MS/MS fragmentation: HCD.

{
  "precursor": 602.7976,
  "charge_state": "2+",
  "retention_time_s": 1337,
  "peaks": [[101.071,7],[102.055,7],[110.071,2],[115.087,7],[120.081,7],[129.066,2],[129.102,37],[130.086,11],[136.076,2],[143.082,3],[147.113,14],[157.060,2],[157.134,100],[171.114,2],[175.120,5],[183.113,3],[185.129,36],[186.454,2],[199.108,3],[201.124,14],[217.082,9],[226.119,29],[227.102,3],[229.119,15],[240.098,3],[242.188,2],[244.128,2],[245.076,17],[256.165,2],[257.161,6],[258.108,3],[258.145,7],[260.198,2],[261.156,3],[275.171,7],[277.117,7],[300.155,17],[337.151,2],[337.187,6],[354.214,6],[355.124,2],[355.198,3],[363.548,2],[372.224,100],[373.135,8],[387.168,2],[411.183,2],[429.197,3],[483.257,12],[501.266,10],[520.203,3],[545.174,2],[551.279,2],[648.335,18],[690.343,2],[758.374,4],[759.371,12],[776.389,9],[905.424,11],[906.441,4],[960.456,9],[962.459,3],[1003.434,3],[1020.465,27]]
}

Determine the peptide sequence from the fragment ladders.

The precursor at m/z 602.7976, charge 2+, has a neutral mass of 1203.581 Da.

y ions, from the C-terminus, starting at water plus a proton (19.018):
y1 147.113: +128.095 = K
y2 275.171: +128.058 = Q
y3 372.224: +97.053 = P
y4 501.266: +129.042 = E
y5 648.335: +147.069 = F
y6 776.389: +128.054 = Q
y8 1020.465: +244.076 = a gap, perhaps D + E, or M(+15.99) + P
Last y ion to whole peptide (MH+): 184.12 = a gap, perhaps A + L/I

Starting from a proton (1.007), the b series reads from the N-terminus:
b2 185.129: +184.122 = a gap, perhaps A + L/I
b3 300.155: +115.026 = D
b4 429.197: +129.042 = E

These steps get as far as <184.122>DEQFEPQK, leaving the gaps open.

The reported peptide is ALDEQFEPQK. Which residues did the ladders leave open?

The gap of 184.122 is AL, calculated 184.121.
Whole peptide: calculated 1203.577 Da, measured 1203.581.

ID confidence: firm
Fragment assignments: 101.071 = imm Q | 102.055 = imm E | 120.081 = imm F | 129.102 = y1-H2O | 130.086 = y1-NH3 | 147.113 = y1 | 157.134 = a2 | 185.129 = b2 | 199.108 = internal-EP-CO | 201.124 = internal-LD-CO | 217.082 = internal-DE-CO | 226.119 = internal-PQ | 227.102 = internal-EP | 229.119 = internal-LD | 240.098 = internal-EQ-H2O | 245.076 = internal-DE | 257.161 = y2-H2O | 258.108 = internal-EQ | 258.145 = y2-NH3 | 275.171 = y2 | 277.117 = internal-FE | 300.155 = b3 | 354.214 = y3-H2O | 355.124 = internal-DEQ-H2O | 355.198 = y3-NH3 | 372.224 = y3 | 373.135 = internal-DEQ | 411.183 = b4-H2O | 429.197 = b4 | 483.257 = y4-H2O | 501.266 = y4 | 520.203 = internal-DEQF | 648.335 = y5 | 759.371 = y6-NH3 | 776.389 = y6 | 1003.434 = y8-NH3 | 1020.465 = y8